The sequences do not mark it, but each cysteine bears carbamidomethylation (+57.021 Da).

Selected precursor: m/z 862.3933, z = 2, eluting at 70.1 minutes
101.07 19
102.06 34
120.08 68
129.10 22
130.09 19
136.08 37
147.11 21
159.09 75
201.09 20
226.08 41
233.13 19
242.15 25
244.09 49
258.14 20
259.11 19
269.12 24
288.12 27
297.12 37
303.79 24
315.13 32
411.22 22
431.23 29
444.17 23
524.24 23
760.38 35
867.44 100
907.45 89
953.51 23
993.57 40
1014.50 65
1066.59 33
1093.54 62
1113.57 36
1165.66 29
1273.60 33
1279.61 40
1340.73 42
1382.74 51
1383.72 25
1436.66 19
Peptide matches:
#1 TGEYCVFPFVYEGR	probable, 90%
Elemental formula: C80H110N18O23S
Theoretical neutral mass: 1722.7712 Da
Error: +0.5 ppm
Intensity explained: 30%
Backbone bonds with an ion: 6 of 13
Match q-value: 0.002
Protein: Epididymal sperm-binding protein 1-like (LOC116287957, A0A6P8HCV8)
Observed mass: 1722.772 Da
Residues the ladder does not order: T1-E3, P8-V10, Y11-R14
Assigned peaks: 524.24: y4 | 867.44: y7 | 1014.50: y8 | 1113.57: y9 | 1273.60: y10 | 1436.66: y11 | 288.12: b3 | 102.06: imm E | 120.08: imm F | 136.08: imm Y

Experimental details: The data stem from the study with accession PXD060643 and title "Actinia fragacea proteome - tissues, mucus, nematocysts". Sampled organism(s): Actinia fragacea. Recorded for this sample: extract: SDT buffer protein extract, trypsin digest. Digestion: trypsin. Fragmentation by HCD; spectra measured on Q Exactive HF.